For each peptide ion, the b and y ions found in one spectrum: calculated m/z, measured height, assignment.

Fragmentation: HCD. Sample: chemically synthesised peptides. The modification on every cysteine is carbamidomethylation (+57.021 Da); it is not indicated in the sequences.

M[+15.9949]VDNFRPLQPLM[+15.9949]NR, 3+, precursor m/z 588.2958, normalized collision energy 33
1117.546 : 0.020 [b9+], 989.487 : 0.031 [b8+], 984.530 : 0.071 [y8+], 808.422 : 0.163 [y13++], 779.350 : 0.031 [b6+], 774.393 : 0.031 [y6+],
758.888 : 1.000 [y12++], 701.375 : 0.418 [y11++], 646.334 : 0.500 [y5+], 644.353 : 0.173 [y10++], 570.819 : 0.092 [y9++], 559.277 : 0.031 [b9++],
549.281 : 0.051 [y4+], 495.247 : 0.010 [b8++], 492.768 : 0.020 [y8++], 436.197 : 0.051 [y3+], 390.179 : 0.020 [b6++], 362.138 : 0.071 [b3+],
323.671 : 0.153 [y5++], 289.162 : 0.031 [y2+], 247.111 : 0.163 [b2+], 175.119 : 0.092 [y1+]

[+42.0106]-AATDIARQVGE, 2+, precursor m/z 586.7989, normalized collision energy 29
1059.543 : 0.050 [y10+], 1025.537 : 0.180 [b10+], 988.506 : 0.200 [y9+], 968.516 : 0.710 [b9+], 887.458 : 0.640 [y8+], 869.448 : 0.660 [b8+],
772.431 : 0.470 [y7+], 741.389 : 0.350 [b7+], 659.347 : 1.000 [y6+], 588.310 : 0.390 [y5+], 585.288 : 0.050 [b6+], 514.251 : 0.170 [b5+],
494.757 : 0.090 [y9++], 484.762 : 0.030 [b9++], 435.227 : 0.060 [b8++], 432.209 : 0.040 [y4+], 401.167 : 0.390 [b4+], 386.719 : 0.060 [y7++],
371.198 : 0.060 [b7++], 304.150 : 0.110 [y3+], 286.140 : 0.270 [b3+], 205.082 : 0.870 [y2+], 185.092 : 0.470 [b2+], 148.060 : 0.430 [y1+]

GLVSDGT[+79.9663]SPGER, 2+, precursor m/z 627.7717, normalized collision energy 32
1084.431 : 0.110 [y10+], 985.362 : 1.000 [y9+], 898.330 : 0.270 [y8+], 783.303 : 0.200 [y7+], 545.268 : 0.400 [y5+], 542.719 : 0.100 [y10++],
493.185 : 0.090 [y9++], 458.236 : 0.610 [y4+], 361.183 : 0.060 [y3+], 357.213 : 0.070 [b4+], 270.181 : 0.240 [b3+], 175.119 : 0.230 [y1+],
171.113 : 0.620 [b2+]

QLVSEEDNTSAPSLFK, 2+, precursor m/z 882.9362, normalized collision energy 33
1523.722 : 0.200 [y14+], 1424.654 : 0.410 [y13+], 1337.622 : 0.110 [y12+], 1208.579 : 0.190 [y11+], 1079.537 : 0.180 [y10+], 964.510 : 0.160 [y9+],
850.467 : 0.120 [y8+], 749.419 : 0.200 [y7+], 686.336 : 0.020 [b6+], 669.315 : 0.020 [y12++], 662.387 : 0.210 [y6+], 591.350 : 1.000 [y5+],
557.293 : 0.020 [b5+], 540.272 : 0.020 [y10++], 494.297 : 0.060 [y4+], 428.250 : 0.020 [b4+], 407.265 : 0.070 [y3+], 341.218 : 0.330 [b3+],
294.181 : 0.220 [y2+], 242.150 : 0.490 [b2+], 147.113 : 0.090 [y1+]

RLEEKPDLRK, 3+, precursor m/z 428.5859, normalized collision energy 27
868.452 : 0.062 [b7+], 656.373 : 0.641 [b5+], 628.378 : 0.953 [y5+], 569.322 : 0.047 [b9++], 531.325 : 0.203 [y4+], 528.278 : 0.672 [b4+],
507.783 : 0.031 [y8++], 443.261 : 0.125 [y7++], 434.730 : 0.141 [b7++], 416.298 : 0.391 [y3+], 399.235 : 0.359 [b3+], 378.740 : 0.109 [y6++],
377.216 : 0.047 [b6++], 328.690 : 0.078 [b5++], 314.692 : 1.000 [y5++], 270.192 : 0.078 [b2+], 147.113 : 0.078 [y1+]

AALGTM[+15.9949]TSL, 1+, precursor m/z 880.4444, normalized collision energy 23
809.407 : 0.040 [y8+], 749.350 : 0.420 [b8+], 738.370 : 1.000 [y7+], 662.318 : 0.450 [b7+], 625.286 : 0.350 [y6+], 568.265 : 0.170 [y5+],
561.270 : 0.460 [b6+], 467.217 : 0.330 [y4+], 414.235 : 0.090 [b5+], 313.187 : 0.010 [b4+]

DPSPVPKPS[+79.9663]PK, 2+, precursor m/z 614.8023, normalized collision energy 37
1016.518 : 0.140 [y9+], 929.486 : 0.410 [y8+], 733.364 : 1.000 [y6+], 557.289 : 0.060 [y10++], 508.217 : 0.480 [y4+], 496.240 : 0.110 [b5+],
465.246 : 0.110 [y8++], 397.172 : 0.100 [b4+], 367.186 : 0.040 [y6++], 300.119 : 0.480 [b3+], 244.166 : 0.750 [y2+], 213.087 : 0.540 [b2+],
147.113 : 0.300 [y1+]

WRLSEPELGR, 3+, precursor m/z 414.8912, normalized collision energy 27
898.442 : 0.060 [b7+], 769.399 : 0.010 [b6+], 672.346 : 0.670 [b5+], 571.320 : 0.630 [y5+], 543.304 : 0.200 [b4+], 528.793 : 0.050 [y9++],
474.267 : 0.420 [y4+], 385.203 : 0.090 [b6++], 345.224 : 0.670 [y3+], 343.188 : 0.090 [b2+], 336.677 : 0.040 [b5++], 286.164 : 1.000 [y5++],
272.156 : 0.020 [b4++], 232.140 : 0.230 [y2+], 175.119 : 0.070 [y1+], 173.116 : 0.020 [y3++]

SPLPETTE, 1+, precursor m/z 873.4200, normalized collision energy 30
786.388 : 0.020 [y7+], 726.367 : 0.030 [b7+], 689.335 : 0.080 [y6+], 625.319 : 0.050 [b6+], 576.251 : 1.000 [y5+], 524.271 : 0.090 [b5+],
479.198 : 0.030 [y4+], 395.229 : 0.040 [b4+], 350.156 : 0.130 [y3+], 298.176 : 0.110 [b3+], 249.108 : 0.030 [y2+], 185.092 : 0.110 [b2+],
148.060 : 0.020 [y1+]

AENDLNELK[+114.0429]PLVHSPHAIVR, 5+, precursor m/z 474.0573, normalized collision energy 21
916.511 : 0.030 [y8+], 855.494 : 0.020 [y14++], 790.973 : 0.030 [y13++], 786.326 : 0.040 [b7+], 779.452 : 0.030 [y7+], 734.431 : 0.050 [y12++],
698.364 : 0.040 [b18+++], 692.420 : 0.050 [y6+], 684.716 : 0.120 [y17+++], 657.284 : 0.030 [b6+], 646.374 : 0.220 [y16+++], 613.362 : 1.000 [y11++],
608.680 : 0.440 [y15+++], 570.665 : 0.190 [y14+++], 564.835 : 0.050 [y10++], 527.651 : 0.330 [y13+++], 508.293 : 0.080 [y9++], 489.956 : 0.300 [y12+++],
458.759 : 0.110 [y8++], 458.309 : 0.040 [y4+], 430.157 : 0.180 [b4+], 409.244 : 0.330 [y11+++], 390.230 : 0.030 [y7++], 387.271 : 0.020 [y3+],
315.130 : 0.030 [b3+], 306.175 : 0.020 [y8+++], 274.187 : 0.040 [y2+], 229.658 : 0.030 [y4++], 201.087 : 0.410 [b2+]

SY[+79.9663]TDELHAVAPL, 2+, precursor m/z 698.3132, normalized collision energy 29
1167.472 : 0.690 [b10+], 1096.435 : 0.330 [b9+], 1065.557 : 0.040 [y10+], 997.366 : 0.140 [b8+], 926.329 : 0.080 [b7+], 676.186 : 0.010 [b5+],
584.240 : 0.060 [b10++], 548.721 : 0.060 [b9++], 547.144 : 0.010 [b4+], 499.187 : 0.150 [b8++], 463.668 : 0.030 [b7++], 432.117 : 0.040 [b3+],
331.069 : 0.110 [b2+], 300.192 : 0.160 [y3+], 229.155 : 1.000 [y2+]

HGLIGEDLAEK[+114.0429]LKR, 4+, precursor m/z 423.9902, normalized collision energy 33
858.516 : 0.400 [y6+], 787.478 : 0.310 [y5+], 722.347 : 0.340 [b7+], 658.436 : 0.320 [y4+], 636.849 : 0.090 [y10++], 608.338 : 0.070 [y9++],
607.320 : 0.120 [b6+], 543.817 : 0.320 [y8++], 486.303 : 0.320 [y7++], 478.277 : 0.420 [b5+], 429.761 : 1.000 [y6++], 421.256 : 0.360 [b4+],
416.298 : 0.230 [y3+], 394.243 : 0.170 [y5++], 329.722 : 0.120 [y4++], 308.172 : 0.710 [b3+], 303.214 : 0.170 [y2+], 195.088 : 0.410 [b2+],
175.119 : 0.300 [y1+]

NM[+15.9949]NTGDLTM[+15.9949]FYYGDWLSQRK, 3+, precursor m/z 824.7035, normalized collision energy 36
1462.711 : 0.280 [y11+], 1315.643 : 0.420 [y10+], 1152.580 : 0.960 [y9+], 1010.392 : 0.040 [b9+], 989.516 : 0.880 [y8+], 932.495 : 0.220 [y7+],
855.901 : 0.060 [y13++], 817.468 : 1.000 [y6+], 805.377 : 0.080 [y12++], 762.309 : 0.030 [b7+], 731.859 : 0.060 [y11++], 658.325 : 0.110 [y10++],
649.225 : 0.090 [b6+], 631.389 : 0.340 [y5+], 576.793 : 0.100 [y9++], 518.305 : 0.600 [y4+], 495.262 : 0.080 [y8++], 477.176 : 0.050 [b4+],
431.272 : 0.110 [y3+], 409.238 : 0.040 [y6++], 376.129 : 0.060 [b3+], 303.214 : 0.090 [y2+], 262.086 : 0.630 [b2+], 147.113 : 0.090 [y1+]

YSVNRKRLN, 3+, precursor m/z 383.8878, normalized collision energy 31
530.341 : 0.020 [y4+], 493.796 : 1.000 [y8++], 450.280 : 0.180 [y7++], 400.746 : 0.030 [y6++], 251.103 : 0.020 [b2+], 133.061 : 0.010 [y1+]